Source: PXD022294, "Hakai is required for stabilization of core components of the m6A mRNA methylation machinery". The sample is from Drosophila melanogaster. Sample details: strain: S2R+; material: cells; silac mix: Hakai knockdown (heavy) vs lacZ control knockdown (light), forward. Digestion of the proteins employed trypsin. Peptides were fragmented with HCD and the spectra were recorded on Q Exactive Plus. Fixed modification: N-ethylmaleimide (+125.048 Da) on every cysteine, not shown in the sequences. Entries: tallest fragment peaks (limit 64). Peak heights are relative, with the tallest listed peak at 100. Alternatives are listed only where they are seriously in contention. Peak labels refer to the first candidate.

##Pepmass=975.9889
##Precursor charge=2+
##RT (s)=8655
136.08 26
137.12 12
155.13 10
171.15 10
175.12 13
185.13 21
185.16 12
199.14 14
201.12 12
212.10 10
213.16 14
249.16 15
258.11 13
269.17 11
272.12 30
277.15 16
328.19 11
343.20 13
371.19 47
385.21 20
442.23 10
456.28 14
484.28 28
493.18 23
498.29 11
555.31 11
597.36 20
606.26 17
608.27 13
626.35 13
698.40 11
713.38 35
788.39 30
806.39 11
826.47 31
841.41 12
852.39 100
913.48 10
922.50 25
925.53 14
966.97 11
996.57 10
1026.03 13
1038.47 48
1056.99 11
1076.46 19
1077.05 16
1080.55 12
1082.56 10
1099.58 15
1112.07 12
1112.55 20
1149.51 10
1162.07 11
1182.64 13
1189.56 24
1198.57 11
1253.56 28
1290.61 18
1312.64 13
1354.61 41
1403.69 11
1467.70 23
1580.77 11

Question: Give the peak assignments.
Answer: 608.27 = y5 | 852.39 = y7 | 1038.47 = y8 | 1253.56 = y10 | 1354.61 = y11 | 1467.70 = y12 | 1580.77 = y13 | 272.12 = b3 | 371.19 = b4 | 484.28 = b5 | 597.36 = b6 | 698.40 = b7 | 1099.58 = b10 | 788.39 = y7-CH4SO | 1149.51 = y9-NH3 | 1189.56 = y10-CH4SO | 1290.61 = y11-CH4SO | 1403.69 = y12-CH4SO | 343.20 = a4 | 456.28 = a5 | 328.19 = internal DVL

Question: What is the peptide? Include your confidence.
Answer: {"GVDVLLTSQWPFGM[+15.9949]QEK": "99%"}